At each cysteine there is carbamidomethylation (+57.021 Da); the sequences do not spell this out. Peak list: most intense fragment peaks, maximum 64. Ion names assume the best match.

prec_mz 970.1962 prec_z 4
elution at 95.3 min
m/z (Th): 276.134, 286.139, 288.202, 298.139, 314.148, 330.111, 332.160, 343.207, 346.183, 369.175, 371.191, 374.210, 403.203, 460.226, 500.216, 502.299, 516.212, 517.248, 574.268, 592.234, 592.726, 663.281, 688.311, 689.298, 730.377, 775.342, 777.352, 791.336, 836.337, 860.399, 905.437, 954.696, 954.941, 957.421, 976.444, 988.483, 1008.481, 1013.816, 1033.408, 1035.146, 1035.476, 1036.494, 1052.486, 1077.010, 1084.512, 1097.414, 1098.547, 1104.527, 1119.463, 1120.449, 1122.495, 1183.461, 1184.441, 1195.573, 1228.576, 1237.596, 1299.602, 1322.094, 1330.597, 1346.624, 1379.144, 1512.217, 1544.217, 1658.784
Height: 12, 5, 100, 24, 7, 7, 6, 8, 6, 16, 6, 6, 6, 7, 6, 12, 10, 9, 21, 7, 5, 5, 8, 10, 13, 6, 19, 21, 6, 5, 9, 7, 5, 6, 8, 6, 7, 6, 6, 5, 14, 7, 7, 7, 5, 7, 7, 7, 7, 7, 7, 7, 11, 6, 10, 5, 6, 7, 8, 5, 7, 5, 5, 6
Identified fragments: 276.134 [int(FQ)], 288.202 [y(2)], 298.139 [b(3)], 314.148 [int(PSF-H2O)], 332.160 [int(PSF)], 369.175 [b(4)], 502.299 [y(4)], 516.212 [b(5)], 663.281 [b(6)], 777.352 [y(6)], 791.336 [b(7)], 905.437 [y(7)], 957.421 [b(9)-H2O], 988.483 [y(8)-CH4SO], 1052.486 [y(8)], 1084.512 [y(18)²⁺], 1122.495 [b(10)], 1322.094 [y(23)²⁺], 1512.217 [y(27)-CH4SO²⁺], 1544.217 [y(27)²⁺]
Putative peptide: APEAM(+15.99)FQPSFLGMESAGIHETTYNSIM(+15.99)KCDVDIR
Assignment confidence: 85%
Other possibilities: APEAM(+15.99)FQPSFLGM(+15.99)ESAGIHETTYNSIMKCDVDIR (5%)
Mods: oxidation on M5 and oxidation on M27
Chemical formula: C166H257N43O56S4
Mass error: +2.3 ppm
Cleavages seen: 13 of 33
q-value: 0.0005

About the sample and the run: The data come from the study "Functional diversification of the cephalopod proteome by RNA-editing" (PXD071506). Species in the dataset: Homo sapiens and Doryteuthis pealeii. Proteolysis: trypsin. Acquisition: HCD on Orbitrap Exploris 480.